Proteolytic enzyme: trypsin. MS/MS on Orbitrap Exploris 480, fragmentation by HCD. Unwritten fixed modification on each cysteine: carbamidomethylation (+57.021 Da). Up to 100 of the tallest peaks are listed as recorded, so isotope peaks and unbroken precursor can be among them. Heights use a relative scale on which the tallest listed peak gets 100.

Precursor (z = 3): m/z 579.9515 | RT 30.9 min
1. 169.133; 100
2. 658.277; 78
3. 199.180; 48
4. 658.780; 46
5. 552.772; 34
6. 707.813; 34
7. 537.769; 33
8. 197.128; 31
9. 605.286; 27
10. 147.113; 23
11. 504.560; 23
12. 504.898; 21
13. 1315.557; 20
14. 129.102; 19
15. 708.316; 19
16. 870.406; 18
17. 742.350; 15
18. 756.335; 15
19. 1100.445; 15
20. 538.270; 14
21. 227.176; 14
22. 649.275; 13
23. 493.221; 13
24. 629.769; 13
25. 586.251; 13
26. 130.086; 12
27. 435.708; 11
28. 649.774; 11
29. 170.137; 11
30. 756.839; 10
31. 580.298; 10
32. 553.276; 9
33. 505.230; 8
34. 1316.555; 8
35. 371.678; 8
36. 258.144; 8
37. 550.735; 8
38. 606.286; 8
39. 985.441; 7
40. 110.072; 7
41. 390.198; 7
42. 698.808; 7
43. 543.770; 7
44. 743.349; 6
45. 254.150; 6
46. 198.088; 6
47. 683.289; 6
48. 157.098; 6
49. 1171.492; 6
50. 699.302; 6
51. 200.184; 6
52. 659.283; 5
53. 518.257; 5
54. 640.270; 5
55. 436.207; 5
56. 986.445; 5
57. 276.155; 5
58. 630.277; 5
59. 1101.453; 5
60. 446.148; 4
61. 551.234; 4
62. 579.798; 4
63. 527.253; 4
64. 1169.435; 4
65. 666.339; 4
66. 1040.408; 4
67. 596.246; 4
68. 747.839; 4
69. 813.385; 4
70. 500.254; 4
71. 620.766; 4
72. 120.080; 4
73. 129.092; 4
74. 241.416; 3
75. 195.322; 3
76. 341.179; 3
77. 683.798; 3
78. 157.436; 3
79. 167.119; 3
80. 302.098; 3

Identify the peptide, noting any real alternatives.
- LLPVGSADDGAHSQNEK - near certain, 99%

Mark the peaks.
ion	m/z
internal PV-CO	169.133
y13^2	658.277
a2	199.180
y13^2 isotope	658.780
y14^2	707.813
internal PV	197.128
y5	605.286
y1	147.113
y15^3	504.560
y15^3 isotope	504.898
y13	1315.557
y1-H2O	129.102
y14^2 isotope	708.316
y8	870.406
y6	742.350
y15^2	756.335
b2	227.176
y13-H2O^2	649.275
y9^2	493.221
y12^2	629.769
y11^2	586.251
y1-NH3	130.086
y8^2	435.708
y13-H2O^2 isotope	649.774
internal PV-CO isotope	170.137
y15^2 isotope	756.839
y15^3 2nd isotope	505.230
y13 isotope	1316.555
y6^2	371.678
y2-H2O	258.144
y10^2	550.735
y5 isotope	606.286
y9	985.441
imm(H)	110.072
y3	390.198
y14-H2O^2	698.808
y6 isotope	743.349
internal PVG	254.150
internal VG	157.098
y11	1171.492
a2 isotope	200.184
y13^2 2nd isotope	659.283
y4	518.257
y8^2 isotope	436.207
y9 isotope	986.445
y2	276.155
y10^2 isotope	551.234
y7	813.385
y12-H2O^2	620.766
internal PVGS	341.179
internal ADD	302.098